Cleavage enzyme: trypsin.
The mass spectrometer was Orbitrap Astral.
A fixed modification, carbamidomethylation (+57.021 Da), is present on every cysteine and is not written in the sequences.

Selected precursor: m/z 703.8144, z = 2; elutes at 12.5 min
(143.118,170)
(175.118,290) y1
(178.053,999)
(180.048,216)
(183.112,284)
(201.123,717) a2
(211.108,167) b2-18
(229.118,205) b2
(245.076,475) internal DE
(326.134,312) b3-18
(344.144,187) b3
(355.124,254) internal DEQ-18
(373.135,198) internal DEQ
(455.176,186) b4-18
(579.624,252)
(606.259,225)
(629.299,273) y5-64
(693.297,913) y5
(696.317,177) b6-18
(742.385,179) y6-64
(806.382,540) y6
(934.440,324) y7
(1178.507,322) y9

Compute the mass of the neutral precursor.
The calculation (m/z − 1.00728) × 2 returns 1405.614 Da.

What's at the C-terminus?
R, that is, arginine.

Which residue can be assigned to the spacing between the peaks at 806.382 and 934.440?
The match is glutamine (Q): gap 128.058, residue mass 128.059.

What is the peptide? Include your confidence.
{"EVDEQINQM(ox)ER": "near certain, 99%"}

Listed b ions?
b2 and b3.